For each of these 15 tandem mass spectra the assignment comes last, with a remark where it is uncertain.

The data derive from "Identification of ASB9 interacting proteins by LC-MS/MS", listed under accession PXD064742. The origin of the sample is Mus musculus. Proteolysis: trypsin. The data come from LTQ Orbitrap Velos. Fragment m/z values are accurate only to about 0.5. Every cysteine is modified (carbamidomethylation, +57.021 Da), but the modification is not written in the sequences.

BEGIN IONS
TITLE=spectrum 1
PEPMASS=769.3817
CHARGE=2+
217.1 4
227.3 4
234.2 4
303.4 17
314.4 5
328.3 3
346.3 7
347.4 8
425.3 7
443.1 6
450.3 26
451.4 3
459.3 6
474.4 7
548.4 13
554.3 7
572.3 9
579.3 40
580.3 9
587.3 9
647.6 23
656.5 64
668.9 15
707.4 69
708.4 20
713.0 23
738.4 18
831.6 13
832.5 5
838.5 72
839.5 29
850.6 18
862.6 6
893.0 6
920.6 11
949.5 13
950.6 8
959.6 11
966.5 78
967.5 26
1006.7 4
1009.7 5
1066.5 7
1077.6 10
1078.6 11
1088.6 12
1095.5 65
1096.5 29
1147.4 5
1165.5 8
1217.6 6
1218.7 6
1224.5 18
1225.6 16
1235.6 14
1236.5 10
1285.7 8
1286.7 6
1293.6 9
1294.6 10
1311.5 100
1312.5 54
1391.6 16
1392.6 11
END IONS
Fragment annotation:
* 303.4 = y3 +GVK
* 450.3 = y4 +F
* 579.3 = y5 +E
* 707.4 = y6 +Q
* 838.5 = y7 +M
* 966.5 = y8 +Q
* 1095.5 = y9 +E
* 548.4 = y9(2+)
* 1224.5 = y10 +E
* 1311.5 = y11 +S
* 656.5 = y11(2+)
* 713.0 = y12(2+) +I
* 227.3 = b2 +LI
* 314.4 = b3 +S
* 572.3 = b5 +EE
* 831.6 = b7 +QM
* 959.6 = b8 +Q
* 1088.6 = b9 +E
* 1235.6 = b10 +F
* 1391.6 = b12 +GV
* 949.5 = y8-NH3
* 1077.6 = y9-H2O
* 1078.6 = y9-NH3
* 1293.6 = y11-H2O
* 1294.6 = y11-NH3
* 647.6 = y11-H2O(2+)
* 425.3 = b4-H2O
* 554.3 = b5-H2O
* 1217.6 = b10-H2O
* 451.4 = y4 isotope
* 580.3 = y5 isotope
* 708.4 = y6 isotope
* 832.5 = b7 isotope
* 839.5 = y7 isotope
* 950.6 = y8-NH3 isotope
* 967.5 = y8 isotope
* 1096.5 = y9 isotope
* 1225.6 = y10 isotope
* 1236.5 = b10 isotope
* 1312.5 = y11 isotope
* 1392.6 = b12 isotope
Interpretation: LISEEQMQEFGVK [near certain, 99%]
Modified residues: none
Molecular formula: C67H108N16O23S
Intensity explained: 85%
Bond coverage: 11 of 12

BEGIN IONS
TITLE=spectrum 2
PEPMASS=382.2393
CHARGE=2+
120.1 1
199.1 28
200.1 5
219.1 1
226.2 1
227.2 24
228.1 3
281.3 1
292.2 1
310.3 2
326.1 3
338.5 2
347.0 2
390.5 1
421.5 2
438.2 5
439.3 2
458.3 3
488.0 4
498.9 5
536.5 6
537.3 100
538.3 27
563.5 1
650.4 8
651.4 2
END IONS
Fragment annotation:
* 537.3 = y5
* 650.4 = y6 +L
* 227.2 = b2 +LL
* 199.1 = a2
* 538.3 = y5 isotope
* 651.4 = y6 isotope
Interpretation: LLSFGVK [likely, 80%]; or anything else [long shot, 20%]

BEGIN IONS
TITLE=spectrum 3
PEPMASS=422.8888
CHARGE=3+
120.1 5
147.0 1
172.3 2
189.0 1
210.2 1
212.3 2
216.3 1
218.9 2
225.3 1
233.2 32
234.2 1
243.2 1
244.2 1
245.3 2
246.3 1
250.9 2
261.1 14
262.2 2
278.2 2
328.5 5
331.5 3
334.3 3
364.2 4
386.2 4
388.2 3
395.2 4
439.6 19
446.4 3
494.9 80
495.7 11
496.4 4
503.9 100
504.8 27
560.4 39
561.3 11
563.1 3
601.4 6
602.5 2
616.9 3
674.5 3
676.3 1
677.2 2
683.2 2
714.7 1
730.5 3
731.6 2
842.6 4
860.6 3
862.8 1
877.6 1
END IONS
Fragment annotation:
* 331.5 = y3 +ALK
* 446.4 = y4 +D
* 730.5 = y6 +FH
* 439.6 = y7(2+) +F
* 503.9 = y8(2+) +E
* 560.4 = y9(2+) +L
* 261.1 = b2 +FL
* 860.6 = y7-NH3
* 494.9 = y8-H2O(2+)
* 233.2 = a2
* 731.6 = y6 isotope
Interpretation: FLEFFHDALK [near certain, 99%]
Modified residues: none
Molecular formula: C63H87N13O15
Intensity explained: 69%
Bond coverage: 6 of 9

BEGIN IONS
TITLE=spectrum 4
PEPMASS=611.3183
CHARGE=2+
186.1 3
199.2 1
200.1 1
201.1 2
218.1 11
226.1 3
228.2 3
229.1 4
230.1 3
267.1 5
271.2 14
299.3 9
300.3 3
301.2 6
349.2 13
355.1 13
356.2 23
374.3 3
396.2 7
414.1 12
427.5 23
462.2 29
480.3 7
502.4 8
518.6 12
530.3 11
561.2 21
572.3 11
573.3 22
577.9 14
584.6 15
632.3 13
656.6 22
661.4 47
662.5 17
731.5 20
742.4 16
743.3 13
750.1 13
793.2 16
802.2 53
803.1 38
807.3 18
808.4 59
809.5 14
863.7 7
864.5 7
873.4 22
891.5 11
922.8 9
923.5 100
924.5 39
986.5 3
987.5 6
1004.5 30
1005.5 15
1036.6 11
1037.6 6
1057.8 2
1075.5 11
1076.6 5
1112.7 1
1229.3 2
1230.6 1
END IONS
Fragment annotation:
* 218.1 = y2 +AK
* 349.2 = y3 +M
* 462.2 = y4 +L
* 661.4 = y6 +AQ
* 808.4 = y7 +F
* 923.5 = y8 +D
* 1036.6 = y9 +I
* 186.1 = b3 +GGA
* 414.1 = b5 +ID
* 561.2 = b6 +F
* 632.3 = b7 +A
* 873.4 = b9 +QL
* 1004.5 = b10 +M
* 1075.5 = b11 +A
* 200.1 = y2-H2O
* 201.1 = y2-NH3
* 572.3 = y5-H2O
* 573.3 = y5-NH3
* 396.2 = b5-H2O
* 742.4 = b8-H2O
* 986.5 = b10-H2O
* 987.5 = b10-NH3
* 271.2 = a4
* 662.5 = y6 isotope
* 809.5 = y7 isotope
* 924.5 = y8 isotope
* 1005.5 = b10 isotope
* 1037.6 = y9 isotope
* 1076.6 = b11 isotope
Interpretation: GGAIDFAQLMAK [near certain, 99%]
Modified residues: none
Molecular formula: C54H88N14O16S
Intensity explained: 58%
Bond coverage: 9 of 11

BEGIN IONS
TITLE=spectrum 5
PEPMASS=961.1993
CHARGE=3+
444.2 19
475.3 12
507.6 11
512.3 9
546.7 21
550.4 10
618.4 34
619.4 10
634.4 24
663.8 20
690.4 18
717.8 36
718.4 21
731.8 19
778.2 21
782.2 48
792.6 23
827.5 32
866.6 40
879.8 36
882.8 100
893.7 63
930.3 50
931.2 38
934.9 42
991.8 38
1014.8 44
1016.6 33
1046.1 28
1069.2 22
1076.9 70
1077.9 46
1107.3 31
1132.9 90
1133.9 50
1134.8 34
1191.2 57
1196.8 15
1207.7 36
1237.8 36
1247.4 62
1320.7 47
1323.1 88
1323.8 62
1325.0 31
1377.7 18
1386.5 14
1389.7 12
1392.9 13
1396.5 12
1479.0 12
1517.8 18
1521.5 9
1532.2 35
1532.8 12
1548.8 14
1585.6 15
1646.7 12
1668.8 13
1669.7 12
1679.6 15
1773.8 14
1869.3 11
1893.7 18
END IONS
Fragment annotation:
* 618.4 = y6
* 1668.8 = y16
* 1869.3 = y18 +LS
* 934.9 = y18(2+)
* 991.8 = y19(2+) +L
* 1076.9 = y21(2+) +AV
* 1323.1 = y25(2+)
* 882.8 = y25(3+)
* 507.6 = b9(2+)
* 782.2 = b14(2+)
* 1132.9 = b21(2+)
* 893.7 = b25(3+)
* 1196.8 = b11-NH3
* 717.8 = y14(2+) or b20(3+)
* 619.4 = y6 isotope
* 1669.7 = y16 isotope
Interpretation: HVHQIDAVLLSHPDPLHLGALPFAVGK [very likely, 90%]
Modified residues: none
Molecular formula: C134H209N37O34
Intensity explained: 35%
Bond coverage: 8 of 26

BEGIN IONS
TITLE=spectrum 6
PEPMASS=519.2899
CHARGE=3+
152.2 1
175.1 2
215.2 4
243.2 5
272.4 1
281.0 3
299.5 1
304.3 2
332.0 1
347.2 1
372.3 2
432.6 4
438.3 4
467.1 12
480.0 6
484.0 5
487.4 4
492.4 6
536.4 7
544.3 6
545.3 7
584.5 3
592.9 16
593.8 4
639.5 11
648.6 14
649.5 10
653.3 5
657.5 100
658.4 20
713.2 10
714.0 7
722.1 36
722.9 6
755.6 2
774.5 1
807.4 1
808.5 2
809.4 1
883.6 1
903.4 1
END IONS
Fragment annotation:
* 544.3 = y4
* 536.4 = y8(2+)
* 592.9 = y9(2+) +L
* 657.5 = y10(2+) +E
* 722.1 = y11(2+) +E
* 243.2 = b2 +LE
* 372.3 = b3 +E
* 648.6 = y10-H2O(2+)
* 713.2 = y11-H2O(2+)
* 467.1 = b4-H2O
* 215.2 = a2
Interpretation: LEELRNQELQKR [near certain, 99%]
Modified residues: none
Molecular formula: C65H114N22O22
Intensity explained: 63%
Bond coverage: 5 of 11

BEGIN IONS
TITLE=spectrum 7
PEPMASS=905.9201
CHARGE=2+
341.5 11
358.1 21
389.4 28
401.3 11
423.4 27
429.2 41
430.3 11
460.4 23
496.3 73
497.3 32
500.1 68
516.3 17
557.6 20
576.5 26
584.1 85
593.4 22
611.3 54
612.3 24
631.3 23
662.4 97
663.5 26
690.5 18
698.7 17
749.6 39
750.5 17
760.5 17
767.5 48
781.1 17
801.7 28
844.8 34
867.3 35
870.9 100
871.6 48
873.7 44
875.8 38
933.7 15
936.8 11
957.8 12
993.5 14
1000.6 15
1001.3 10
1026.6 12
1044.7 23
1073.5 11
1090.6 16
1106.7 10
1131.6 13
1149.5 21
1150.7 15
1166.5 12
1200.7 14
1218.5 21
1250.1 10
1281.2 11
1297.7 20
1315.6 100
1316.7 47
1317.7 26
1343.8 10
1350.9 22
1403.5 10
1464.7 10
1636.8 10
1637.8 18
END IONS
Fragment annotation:
* 496.3 = y4
* 611.3 = y5 +D
* 767.5 = y6 +R
* 1166.5 = y10
* 584.1 = y10(2+)
* 516.3 = b7
* 1200.7 = b13
* 1315.6 = b14 +D
* 1636.8 = b17 +SSF
* 993.5 = y8-NH3
* 1026.6 = b12-H2O
* 1297.7 = b14-H2O
* 497.3 = y4 isotope
* 612.3 = y5 isotope
* 1316.7 = b14 isotope
Interpretation: GGISSGGEGVQDRDSSFR [very likely, 90%]
Modified residues: none
Molecular formula: C72H115N25O30
Intensity explained: 32%
Bond coverage: 6 of 17

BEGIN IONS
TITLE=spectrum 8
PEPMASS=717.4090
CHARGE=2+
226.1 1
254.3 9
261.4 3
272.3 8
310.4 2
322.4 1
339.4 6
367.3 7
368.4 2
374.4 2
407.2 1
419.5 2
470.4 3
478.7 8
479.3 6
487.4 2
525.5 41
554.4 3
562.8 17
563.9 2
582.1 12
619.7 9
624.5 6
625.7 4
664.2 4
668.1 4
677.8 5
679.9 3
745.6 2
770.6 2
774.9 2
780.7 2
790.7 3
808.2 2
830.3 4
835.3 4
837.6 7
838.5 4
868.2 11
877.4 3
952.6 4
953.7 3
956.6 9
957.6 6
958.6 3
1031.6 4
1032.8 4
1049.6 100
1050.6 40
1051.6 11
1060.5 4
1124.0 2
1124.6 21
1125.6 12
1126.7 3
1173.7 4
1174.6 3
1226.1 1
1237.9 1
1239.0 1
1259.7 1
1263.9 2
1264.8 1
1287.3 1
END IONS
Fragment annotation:
* 261.4 = y3 +GGK
* 487.4 = y5 +II
* 624.5 = y6 +H
* 780.7 = y8 +GV
* 837.6 = y9 +G
* 952.6 = y10 +D
* 1049.6 = y11 +P
* 525.5 = y11(2+)
* 582.1 = y12(2+) +I
* 1263.9 = y13 +T
* 272.3 = b3 +GLT
* 1060.5 = b11
* 1173.7 = b12 +I
* 470.4 = y5-NH3
* 1031.6 = y11-H2O
* 254.3 = b3-H2O
* 367.3 = b4-H2O
* 838.5 = y9 isotope
* 953.7 = y10 isotope
* 1050.6 = y11 isotope
* 1174.6 = b12 isotope
* 1264.8 = y13 isotope
Interpretation: GLTIPDGGVHIIGGK [near certain, 99%]
Modified residues: none
Molecular formula: C64H108N18O19
Intensity explained: 58%
Bond coverage: 10 of 14

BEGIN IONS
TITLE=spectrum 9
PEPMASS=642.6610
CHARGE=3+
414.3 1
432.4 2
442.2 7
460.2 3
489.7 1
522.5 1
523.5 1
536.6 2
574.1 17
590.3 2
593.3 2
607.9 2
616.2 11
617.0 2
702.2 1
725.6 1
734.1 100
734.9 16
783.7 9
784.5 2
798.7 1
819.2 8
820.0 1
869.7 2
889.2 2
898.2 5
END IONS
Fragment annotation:
* 734.1 = y13(2+)
* 783.7 = y14(2+) +V
* 819.2 = y15(2+) +A
* 869.7 = y16(2+) +T
* 898.2 = y17(2+) +G
* 460.2 = b5
* 574.1 = y16-H2O(3+)
* 442.2 = b5-H2O
Interpretation: MGTAVPRPPQDM[Oxidation]GQLGVR [very likely, 90%]
Modified residues: oxidation on M12
Molecular formula: C80H136N26O25S2
Intensity explained: 74%
Bond coverage: 5 of 17

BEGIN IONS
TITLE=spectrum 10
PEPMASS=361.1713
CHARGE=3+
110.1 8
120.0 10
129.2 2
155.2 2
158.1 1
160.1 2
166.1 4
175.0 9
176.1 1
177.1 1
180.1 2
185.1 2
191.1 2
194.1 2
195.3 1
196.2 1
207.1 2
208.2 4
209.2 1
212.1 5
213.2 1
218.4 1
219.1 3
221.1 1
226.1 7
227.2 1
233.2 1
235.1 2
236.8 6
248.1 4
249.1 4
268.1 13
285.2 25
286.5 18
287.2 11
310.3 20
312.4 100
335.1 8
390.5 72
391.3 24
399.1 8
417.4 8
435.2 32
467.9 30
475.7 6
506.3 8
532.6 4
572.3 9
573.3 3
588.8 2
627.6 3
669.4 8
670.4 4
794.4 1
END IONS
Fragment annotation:
* 175.0 = y1 +R
* 435.2 = y3 +ME
* 572.3 = y4 +H
* 286.5 = y4(2+)
* 669.4 = y5 +P
* 335.1 = y5(2+)
* 467.9 = y7(2+) +HQ
* 312.4 = y7(3+)
* 285.2 = b2 +FH
* 268.1 = b2-NH3
* 110.1 = Imm-H
* 120.0 = Imm-F
* 573.3 = y4 isotope
* 670.4 = y5 isotope
Interpretation: FHQPHMER [near certain, 99%]
Modified residues: none
Molecular formula: C47H68N16O12S
Intensity explained: 54%
Bond coverage: 6 of 7

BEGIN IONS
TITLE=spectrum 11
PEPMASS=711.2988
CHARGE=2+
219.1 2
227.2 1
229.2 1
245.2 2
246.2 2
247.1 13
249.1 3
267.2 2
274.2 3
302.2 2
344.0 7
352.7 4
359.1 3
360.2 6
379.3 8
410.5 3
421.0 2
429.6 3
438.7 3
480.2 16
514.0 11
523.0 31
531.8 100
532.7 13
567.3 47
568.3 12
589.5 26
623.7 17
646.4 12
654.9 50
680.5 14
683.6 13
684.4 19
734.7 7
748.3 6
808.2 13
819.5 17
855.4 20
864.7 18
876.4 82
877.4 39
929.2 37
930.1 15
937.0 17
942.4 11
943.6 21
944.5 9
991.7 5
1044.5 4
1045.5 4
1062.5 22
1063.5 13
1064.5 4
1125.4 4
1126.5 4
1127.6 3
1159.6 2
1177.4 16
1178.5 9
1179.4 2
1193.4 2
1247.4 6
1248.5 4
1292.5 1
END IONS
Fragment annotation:
* 379.3 = y3 +GFR
* 480.2 = y4 +T
* 567.3 = y5 +S
* 352.7 = y6(2+) +H
* 819.5 = y7 +D
* 410.5 = y7(2+)
* 876.4 = y8 +G
* 438.7 = y8(2+)
* 1062.5 = y9 +W
* 531.8 = y9(2+)
* 1177.4 = y10 +D
* 589.5 = y10(2+)
* 654.9 = y11(2+) +M
* 245.2 = b2 +[Acetyl]-AM
* 360.2 = b3 +D
* 855.4 = b7
* 942.4 = b8 +S
* 1247.4 = b11 +TGF
* 1044.5 = y9-H2O
* 1045.5 = y9-NH3
* 523.0 = y9-H2O(2+)
* 1159.6 = y10-H2O
* 227.2 = b2-H2O
* 568.3 = y5 isotope
* 877.4 = y8 isotope
* 1063.5 = y9 isotope
* 1178.5 = y10 isotope
* 1248.5 = b11 isotope
Interpretation: [Acetyl]-AMDWGDHSTGFR [near certain, 99%]
Modified residues: acetylation on the N-terminus
Molecular formula: C61H84N18O20S
Intensity explained: 64%
Bond coverage: 10 of 11

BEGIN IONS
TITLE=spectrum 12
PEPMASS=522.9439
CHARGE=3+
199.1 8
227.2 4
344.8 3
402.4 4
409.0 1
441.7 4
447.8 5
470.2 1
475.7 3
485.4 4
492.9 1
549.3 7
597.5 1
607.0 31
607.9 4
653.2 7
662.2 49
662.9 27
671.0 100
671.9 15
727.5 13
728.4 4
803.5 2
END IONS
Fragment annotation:
* 549.3 = y9(2+)
* 671.0 = y11(2+) +RS
* 447.8 = y11(3+)
* 227.2 = b2 +IL
* 199.1 = a2
* 727.5 = b6 or y12(2+)
Interpretation: ILRSAWGSNPYFR [very likely, 90%]
Modified residues: none
Molecular formula: C73H107N21O18
Intensity explained: 46%
Bond coverage: 2 of 12

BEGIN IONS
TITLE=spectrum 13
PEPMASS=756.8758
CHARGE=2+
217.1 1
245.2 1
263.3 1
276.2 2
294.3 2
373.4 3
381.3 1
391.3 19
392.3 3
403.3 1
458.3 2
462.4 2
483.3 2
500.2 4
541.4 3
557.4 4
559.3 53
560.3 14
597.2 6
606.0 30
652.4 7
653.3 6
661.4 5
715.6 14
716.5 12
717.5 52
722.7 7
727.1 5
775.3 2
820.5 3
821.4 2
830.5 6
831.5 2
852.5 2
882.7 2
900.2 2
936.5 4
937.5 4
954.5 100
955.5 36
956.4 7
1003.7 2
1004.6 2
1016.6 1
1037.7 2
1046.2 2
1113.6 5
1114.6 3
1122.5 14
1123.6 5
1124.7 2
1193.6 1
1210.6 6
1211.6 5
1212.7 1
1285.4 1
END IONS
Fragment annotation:
* 391.3 = y3 +PFK
* 559.3 = y5 +PA
* 830.5 = y7 +RD
* 1113.6 = y10 +PAD
* 557.4 = y10(2+)
* 1210.6 = y11 +P
* 606.0 = y11(2+)
* 954.5 = b9
* 1122.5 = b11 +PA
* 276.2 = y2-H2O
* 373.4 = y3-H2O
* 541.4 = y5-H2O
* 936.5 = b9-H2O
* 937.5 = b9-NH3
* 392.3 = y3 isotope
* 560.3 = y5 isotope
* 831.5 = y7 isotope
* 955.5 = b9 isotope
* 1114.6 = y10 isotope
* 1123.6 = b11 isotope
* 1211.6 = y11 isotope
Interpretation: SSQPPADRDPAPFK [near certain, 99%]
Modified residues: none
Molecular formula: C66H101N19O22
Intensity explained: 66%
Bond coverage: 5 of 13

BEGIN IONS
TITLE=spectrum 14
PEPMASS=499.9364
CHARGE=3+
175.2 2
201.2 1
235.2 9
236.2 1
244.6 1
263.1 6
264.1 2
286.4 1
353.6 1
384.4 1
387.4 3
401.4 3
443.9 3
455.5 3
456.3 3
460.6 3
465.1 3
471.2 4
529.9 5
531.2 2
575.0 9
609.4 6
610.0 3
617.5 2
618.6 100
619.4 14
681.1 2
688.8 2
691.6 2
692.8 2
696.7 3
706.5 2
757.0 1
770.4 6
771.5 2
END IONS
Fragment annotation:
* 175.2 = y1 +R
* 401.4 = y3 +LL
* 387.4 = y6(2+) +DKE
* 443.9 = y7(2+) +I
* 575.0 = y9(2+) +YV
* 618.6 = y10(2+) +S
* 263.1 = b2 +DF
* 235.2 = a2
Interpretation: DFSYVIDKELLR [near certain, 99%]
Modified residues: none
Molecular formula: C69H108N16O21
Intensity explained: 63%
Bond coverage: 6 of 11

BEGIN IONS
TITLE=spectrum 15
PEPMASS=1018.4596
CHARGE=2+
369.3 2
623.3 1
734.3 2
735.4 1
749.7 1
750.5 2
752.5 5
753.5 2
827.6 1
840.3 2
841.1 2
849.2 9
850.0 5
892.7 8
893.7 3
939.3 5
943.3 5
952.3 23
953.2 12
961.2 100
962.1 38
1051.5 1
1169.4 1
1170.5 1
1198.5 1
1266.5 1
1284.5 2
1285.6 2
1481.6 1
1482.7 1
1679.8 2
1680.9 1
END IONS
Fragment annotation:
* 623.3 = y4
* 752.5 = y5 +E
* 892.7 = y15(2+)
* 961.2 = y16(2+) +H
* 1284.5 = b12
* 952.3 = y16-H2O(2+)
* 849.2 = y14(2+) or y6-H2O
* 753.5 = y5 isotope
Interpretation: DHSPTPSVFNSDEERYR [near certain, 99%]
Modified residues: none
Molecular formula: C86H126N26O32
Intensity explained: 62%
Bond coverage: 4 of 16